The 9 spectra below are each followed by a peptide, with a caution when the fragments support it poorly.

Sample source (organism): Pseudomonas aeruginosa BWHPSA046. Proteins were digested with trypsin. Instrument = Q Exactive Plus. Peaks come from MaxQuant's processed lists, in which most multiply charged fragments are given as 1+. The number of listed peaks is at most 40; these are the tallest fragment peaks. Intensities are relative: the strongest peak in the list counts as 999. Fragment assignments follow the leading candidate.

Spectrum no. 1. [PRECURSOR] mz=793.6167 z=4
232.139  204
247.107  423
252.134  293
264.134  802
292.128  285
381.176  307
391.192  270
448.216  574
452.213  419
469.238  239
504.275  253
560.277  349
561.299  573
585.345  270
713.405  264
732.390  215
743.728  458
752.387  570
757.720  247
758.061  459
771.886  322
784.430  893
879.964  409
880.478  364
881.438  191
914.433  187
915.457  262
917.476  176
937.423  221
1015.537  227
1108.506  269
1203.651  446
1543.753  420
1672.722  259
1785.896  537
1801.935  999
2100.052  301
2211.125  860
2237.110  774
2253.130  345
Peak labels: 391.192 (y3); 504.275 (y4); 732.390 (y5); 292.128 (b2); 560.277 (y8-H2O^2+); 1672.722 (b16-H2O); 264.134 (a2)
Proposed sequence: QYPSTSTTVEGHTDSVGTDAYNQK[Succinyl]LSER, 0.40

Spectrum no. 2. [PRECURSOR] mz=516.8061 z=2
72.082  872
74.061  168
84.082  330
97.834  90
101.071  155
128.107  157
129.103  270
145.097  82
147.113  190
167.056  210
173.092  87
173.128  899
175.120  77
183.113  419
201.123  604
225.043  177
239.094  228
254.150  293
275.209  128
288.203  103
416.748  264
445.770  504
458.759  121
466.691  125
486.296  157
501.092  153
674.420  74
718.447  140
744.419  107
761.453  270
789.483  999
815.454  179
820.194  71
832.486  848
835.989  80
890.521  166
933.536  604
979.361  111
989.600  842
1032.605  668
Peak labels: 147.113 (y1); 275.209 (y2); 674.420 (y5); 761.453 (y6); 832.486 (y7); 416.748 (y7^2+); 933.536 (y8); 201.123 (b2); 129.103 (y1-H2O); 744.419 (y6-NH3); 815.454 (y7-NH3); 458.759 (y8-NH3^2+); 183.113 (b2-H2O); 254.150 (b3-H2O); 173.128 (a2); 1032.605 (prec); 145.097 (int TA-CO); 173.092 (int TA); 72.082 (imm(V)); 74.061 (imm(T)); 84.082 (imm(K-NH3))
Proposed sequence: VTASEVK[Carbamyl]KK, 0.85
Error: +0.1 ppm
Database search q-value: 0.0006
Species: Pseudomonas aeruginosa

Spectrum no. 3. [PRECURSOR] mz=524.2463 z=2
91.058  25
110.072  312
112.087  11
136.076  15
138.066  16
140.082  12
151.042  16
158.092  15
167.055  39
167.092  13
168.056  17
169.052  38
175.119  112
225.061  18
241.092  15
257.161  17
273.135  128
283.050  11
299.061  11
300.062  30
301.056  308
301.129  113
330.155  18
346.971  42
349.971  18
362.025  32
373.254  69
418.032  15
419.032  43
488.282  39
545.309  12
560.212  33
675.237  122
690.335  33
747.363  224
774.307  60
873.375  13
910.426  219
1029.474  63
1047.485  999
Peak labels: 175.119 (y1); 373.254 (y3); 488.282 (y4); 747.363 (y6); 910.426 (y7); 301.129 (b2); 560.212 (b4); 675.237 (b5); 774.307 (b6); 873.375 (b7); 158.092 (y1-NH3); 257.161 (y2-NH3); 273.135 (a2); 1047.485 (prec); 110.072 (imm(H)); 112.087 (imm(R-NH3)); 136.076 (imm(Y))
Proposed sequence: HYSD[Carbamidomethyl]DVVR, 0.70

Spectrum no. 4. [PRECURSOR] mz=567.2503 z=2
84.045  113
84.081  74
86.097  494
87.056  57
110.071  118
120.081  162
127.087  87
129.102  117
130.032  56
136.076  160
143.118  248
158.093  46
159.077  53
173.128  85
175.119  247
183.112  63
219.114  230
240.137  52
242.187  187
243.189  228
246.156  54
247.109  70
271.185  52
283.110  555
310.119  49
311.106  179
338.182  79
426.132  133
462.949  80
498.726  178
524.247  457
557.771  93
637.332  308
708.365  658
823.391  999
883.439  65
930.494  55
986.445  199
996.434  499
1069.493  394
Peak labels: 175.119 (y1); 338.182 (y2); 524.247 (y3); 637.332 (y4); 708.365 (y5); 823.391 (y6); 986.445 (y7); 311.106 (b2); 426.132 (b3); 158.093 (y1-NH3); 247.109 (b2-CH4SO); 283.110 (a2); 86.097 (imm(L/I)); 136.076 (imm(Y))
Proposed sequence: M[Oxidation]YDAIE[Carbamidomethyl]YR, 0.90
Error: +0.1 ppm
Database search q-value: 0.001
Species: Pseudomonas aeruginosa

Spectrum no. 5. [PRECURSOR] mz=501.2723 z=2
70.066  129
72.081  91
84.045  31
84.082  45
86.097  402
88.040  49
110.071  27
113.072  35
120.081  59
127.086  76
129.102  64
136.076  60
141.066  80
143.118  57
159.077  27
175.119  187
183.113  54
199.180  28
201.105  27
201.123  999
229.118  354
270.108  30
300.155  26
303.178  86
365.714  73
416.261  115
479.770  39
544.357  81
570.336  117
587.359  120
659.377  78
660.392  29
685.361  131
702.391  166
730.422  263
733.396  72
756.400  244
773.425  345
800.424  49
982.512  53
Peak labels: 175.119 (y1); 303.178 (y2); 416.261 (y3); 587.359 (y4); 702.391 (y5); 773.425 (y6); 229.118 (b2); 300.155 (b3); 570.336 (y4-NH3); 685.361 (y5-NH3); 756.400 (y6-NH3); 88.040 (a1); 201.123 (a2); 84.045 (imm(Q-NH3)); 86.097 (imm(L/I))
Proposed sequence: DLADK[Carbamyl]LQR, 0.90
Error: -0.1 ppm
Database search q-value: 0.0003
Species: Pseudomonas aeruginosa

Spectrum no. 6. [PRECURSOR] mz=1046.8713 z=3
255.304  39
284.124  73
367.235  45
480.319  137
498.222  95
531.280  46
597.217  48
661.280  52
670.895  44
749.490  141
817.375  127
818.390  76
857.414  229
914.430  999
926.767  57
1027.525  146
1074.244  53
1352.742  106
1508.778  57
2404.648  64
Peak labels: 531.280 (y4); 817.375 (y7); 914.430 (y8); 1027.525 (y9); 480.319 (b5); 749.490 (b8); 1352.742 (b14); 284.124 (int PEG); 367.235 (int GIPV); 498.222 (int PEGVD); 661.280 (int PEGVDY)
Proposed sequence: LGIPVIGVVDTNSSPEGVDYVIPGNDD[Carbamidomethyl]AIR, 0.30 or LGIPVIGVVDTNSSPEGVDYVIPGND[Carbamidomethyl]DAIR, 0.05
The fragments leave the site open.

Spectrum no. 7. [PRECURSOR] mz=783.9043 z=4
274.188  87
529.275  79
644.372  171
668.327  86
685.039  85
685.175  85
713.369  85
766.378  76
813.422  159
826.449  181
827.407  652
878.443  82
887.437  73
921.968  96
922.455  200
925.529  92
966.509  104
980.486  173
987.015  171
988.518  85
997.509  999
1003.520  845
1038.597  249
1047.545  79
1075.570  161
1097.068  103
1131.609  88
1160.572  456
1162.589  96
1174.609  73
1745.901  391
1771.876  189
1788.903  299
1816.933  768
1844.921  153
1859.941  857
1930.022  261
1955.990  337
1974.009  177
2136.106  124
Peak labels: 274.188 (y2); 644.372 (y5); 1003.520 (y8); 1174.609 (y9); 813.422 (y13^2+); 1788.903 (y14); 1859.941 (y15); 987.015 (y16^2+); 2136.106 (y17); 1097.068 (y18^2+); 713.369 (b7); 827.407 (b8); 997.509 (b10); 1160.572 (b11); 1771.876 (y14-NH3); 921.968 (y15-NH3^2+); 1955.990 (y16-NH3); 980.486 (b10-NH3); 529.275 (int PGFNL)
Proposed sequence: VPSQPGFNLGYIAYNVTHK[Carbamyl]PFDQLEVR, 0.35

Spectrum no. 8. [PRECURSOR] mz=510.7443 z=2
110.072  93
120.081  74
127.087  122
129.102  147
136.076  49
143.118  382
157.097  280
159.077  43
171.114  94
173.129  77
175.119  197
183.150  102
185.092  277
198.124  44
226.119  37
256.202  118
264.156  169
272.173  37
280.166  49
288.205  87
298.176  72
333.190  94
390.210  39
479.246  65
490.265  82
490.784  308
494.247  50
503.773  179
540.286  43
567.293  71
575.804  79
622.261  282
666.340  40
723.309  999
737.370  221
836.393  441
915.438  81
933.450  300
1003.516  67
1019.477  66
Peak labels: 175.119 (y1); 622.261 (y4); 723.309 (y5); 836.393 (y6); 933.450 (y7); 185.092 (b2); 298.176 (b3); 915.438 (y7-H2O); 280.166 (b3-H2O); 157.097 (a2)
Proposed sequence: SPITC[Carbamidomethyl]E[Carbamidomethyl]TR, 0.60

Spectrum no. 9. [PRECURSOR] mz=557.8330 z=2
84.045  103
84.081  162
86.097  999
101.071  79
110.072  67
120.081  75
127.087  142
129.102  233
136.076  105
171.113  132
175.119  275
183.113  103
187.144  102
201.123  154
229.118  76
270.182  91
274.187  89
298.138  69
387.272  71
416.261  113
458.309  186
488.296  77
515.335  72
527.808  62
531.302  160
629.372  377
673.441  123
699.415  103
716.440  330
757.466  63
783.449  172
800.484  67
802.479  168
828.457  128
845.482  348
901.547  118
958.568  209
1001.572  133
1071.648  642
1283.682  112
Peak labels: 175.119 (y1); 274.187 (y2); 387.272 (y3); 458.309 (y4); 716.440 (y6); 845.482 (y7); 1001.572 (y9); 171.113 (b2); 270.182 (b3); 699.415 (y6-NH3); 828.457 (y7-NH3); 201.123 (int VE-CO); 229.118 (int VE); 84.045 (imm(E-H2O)); 86.097 (imm(L/I))
Proposed sequence: LGVESK[Carbamyl]AIVR, 0.90
Error: +0.8 ppm
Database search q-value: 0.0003